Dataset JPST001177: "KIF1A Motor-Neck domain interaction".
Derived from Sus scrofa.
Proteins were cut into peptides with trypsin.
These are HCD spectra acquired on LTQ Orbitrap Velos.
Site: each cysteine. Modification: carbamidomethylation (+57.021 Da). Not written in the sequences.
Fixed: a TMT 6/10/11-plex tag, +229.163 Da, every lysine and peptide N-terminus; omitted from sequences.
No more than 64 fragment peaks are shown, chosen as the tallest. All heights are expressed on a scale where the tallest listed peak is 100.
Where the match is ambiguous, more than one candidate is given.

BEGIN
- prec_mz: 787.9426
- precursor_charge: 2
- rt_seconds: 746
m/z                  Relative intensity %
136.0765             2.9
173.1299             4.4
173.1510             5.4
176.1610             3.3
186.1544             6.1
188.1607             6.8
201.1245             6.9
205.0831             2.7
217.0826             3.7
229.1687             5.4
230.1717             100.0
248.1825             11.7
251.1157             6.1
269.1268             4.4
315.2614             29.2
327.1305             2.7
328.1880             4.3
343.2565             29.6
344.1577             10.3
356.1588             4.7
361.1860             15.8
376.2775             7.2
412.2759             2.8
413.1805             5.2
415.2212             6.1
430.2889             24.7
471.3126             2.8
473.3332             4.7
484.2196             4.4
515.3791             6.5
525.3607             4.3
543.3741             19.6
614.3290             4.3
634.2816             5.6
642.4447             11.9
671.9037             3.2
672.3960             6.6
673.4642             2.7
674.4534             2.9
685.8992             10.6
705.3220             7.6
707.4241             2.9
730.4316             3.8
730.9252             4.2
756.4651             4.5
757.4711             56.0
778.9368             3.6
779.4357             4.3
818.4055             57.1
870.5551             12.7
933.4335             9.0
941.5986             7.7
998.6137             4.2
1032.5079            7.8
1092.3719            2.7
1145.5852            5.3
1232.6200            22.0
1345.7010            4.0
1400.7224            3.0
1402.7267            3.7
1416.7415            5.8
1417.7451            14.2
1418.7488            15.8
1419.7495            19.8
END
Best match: ISLVDLAGSERAD [99%]
Modifications: only the fixed ones
Elemental formula: C64[13C]4H116N17[15N]O24
Error: +12.2 ppm
Explained intensity: 73%
Peaks accounted for: 230.17 [cleaved tag] | 818.41 [y8] | 757.47 [b5] | 343.26 [b1] | 315.26 [a1] | 430.29 [b2] | 1232.62 [y12] | 543.37 [b3] | 361.19 [y3] | 870.56 [b6] | 642.44 [b4] | 685.90 [b11²⁺] | 344.16 [y3-NH3] | 933.43 [y9] | 1032.51 [y10] | 941.60 [b7] | 705.32 [y7] | 201.12 [internal SL] | 515.38 [a3] | 415.22 [internal SLVD] | 634.28 [y6] | 1145.59 [y11] | 173.13 [internal SL-CO] | 328.19 [internal LVD] | 779.44 [precursor-H2O²⁺ iso1] | 525.36 [b3-H2O] | 998.61 [b8] | 217.08 [internal SE] | 778.94 [precursor-H2O²⁺] | 412.28 [b2-H2O] | 205.08 [y2]